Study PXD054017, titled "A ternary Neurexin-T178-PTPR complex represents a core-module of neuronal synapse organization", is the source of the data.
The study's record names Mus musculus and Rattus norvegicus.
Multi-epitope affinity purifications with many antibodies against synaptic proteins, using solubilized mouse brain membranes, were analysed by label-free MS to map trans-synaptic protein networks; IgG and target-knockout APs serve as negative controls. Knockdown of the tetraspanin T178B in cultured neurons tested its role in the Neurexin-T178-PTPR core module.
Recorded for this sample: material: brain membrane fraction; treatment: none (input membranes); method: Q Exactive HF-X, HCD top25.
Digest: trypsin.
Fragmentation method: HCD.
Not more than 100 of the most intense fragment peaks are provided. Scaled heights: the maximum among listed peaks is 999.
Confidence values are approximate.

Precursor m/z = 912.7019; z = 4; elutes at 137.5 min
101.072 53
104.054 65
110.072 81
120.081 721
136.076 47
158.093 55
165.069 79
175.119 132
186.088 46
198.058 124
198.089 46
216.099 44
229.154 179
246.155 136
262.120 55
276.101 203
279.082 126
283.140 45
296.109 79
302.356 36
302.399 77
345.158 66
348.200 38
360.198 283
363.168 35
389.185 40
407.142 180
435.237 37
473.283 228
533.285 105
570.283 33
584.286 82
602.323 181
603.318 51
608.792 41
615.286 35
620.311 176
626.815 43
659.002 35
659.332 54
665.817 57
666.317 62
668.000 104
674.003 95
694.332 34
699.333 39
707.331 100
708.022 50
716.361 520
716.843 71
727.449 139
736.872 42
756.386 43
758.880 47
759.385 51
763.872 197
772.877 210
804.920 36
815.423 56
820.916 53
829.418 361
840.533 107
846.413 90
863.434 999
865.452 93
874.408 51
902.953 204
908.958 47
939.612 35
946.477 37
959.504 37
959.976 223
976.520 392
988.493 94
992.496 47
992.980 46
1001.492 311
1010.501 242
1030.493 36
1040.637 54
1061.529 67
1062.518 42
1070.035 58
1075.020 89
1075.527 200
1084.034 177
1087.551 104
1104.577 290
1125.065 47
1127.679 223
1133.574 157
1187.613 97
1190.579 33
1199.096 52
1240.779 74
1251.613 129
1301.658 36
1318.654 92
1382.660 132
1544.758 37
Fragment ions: 101.072: imm Q | 104.054: imm M | 110.072: imm H | 120.081: imm F | 136.076: imm Y | 158.093: a2 | 175.119: y1 | 186.088: b2 | 198.089: NT-H2O internal | 216.099: NT internal | 246.155: y2 | 262.120: FN internal | 276.101: M[+15.9949]Q internal | 279.082: MM[+15.9949] internal | 283.140: b3 | 345.158: FNT-H2O internal | 348.200: PLH internal | 360.198: y3 | 363.168: FNT internal | 389.185: M[+15.9949]QL internal | 407.142: MM[+15.9949]Q internal | 435.237: PLHS internal | 473.283: y4 | 533.285: b5 | 584.286: b11^2 | 602.323: y5 | 603.318: y5 isotope | 620.311: b6 | 665.817: b12^2 | 666.317: b12^2 isotope | 674.003: b18^3 | 707.331: b13-H2O^2 | 716.361: y6 | 763.872: b14-H2O^2 | 772.877: b14^2 | 820.916: b15-NH3^2 | 829.418: b15^2 | 846.413: y7-NH3 | 863.434: y7 | 902.953: b16^2 | 959.504: y8-NH3 | 959.976: b17^2 | 976.520: y8 | 1001.492: b18-H2O^2 | 1010.501: b18^2 | 1030.493: b10 | 1075.020: b19-H2O^2 | 1075.527: b19-NH3^2 | 1084.034: b19^2 | 1087.551: y9-NH3 | 1104.577: y9 | 1125.065: b20-NH3^2 | 1133.574: b20^2 | 1187.613: y10-CH4SO | 1190.579: b21-NH3^2 | 1199.096: b21^2 | 1251.613: y10 | 1318.654: y11-CH4SO | 1382.660: y11 | 1544.758: b14
Top hit: NAPLHSPPSEHYTIIFNTFVMM[+15.9949]QLFNEINAR [high]
Modified residues: oxidation on M22
Monoisotopic mass: 3646.7701 Da
Explained intensity: 78%
Bonds covered: 24 of 30
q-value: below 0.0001
Measured neutral mass: 3646.778 Da
Stretches of unproven order: N1-A2, L4-H5, P7-E10, T13-I14
Another precursor seems to contribute: LSLSNAISTVLPLTQLR, 2+, precursor 913.54. Ions: 727.449: y6 | 840.533: y7 | 939.612: y8 | 1040.637: y9 | 1127.679: y10 | 1240.779: y11